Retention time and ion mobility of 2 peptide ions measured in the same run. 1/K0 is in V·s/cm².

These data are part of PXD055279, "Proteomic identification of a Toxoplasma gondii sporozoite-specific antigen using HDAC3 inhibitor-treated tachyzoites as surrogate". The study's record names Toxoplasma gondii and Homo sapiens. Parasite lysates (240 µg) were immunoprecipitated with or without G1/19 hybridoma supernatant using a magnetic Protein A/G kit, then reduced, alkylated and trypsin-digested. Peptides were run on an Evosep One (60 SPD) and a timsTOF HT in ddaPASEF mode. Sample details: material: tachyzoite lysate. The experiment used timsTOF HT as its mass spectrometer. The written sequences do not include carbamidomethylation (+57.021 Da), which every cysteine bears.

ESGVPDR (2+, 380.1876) RT 1.9 min; 1/K0 = 0.726
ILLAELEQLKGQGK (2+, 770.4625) RT 11.8 min; 1/K0 = 1.103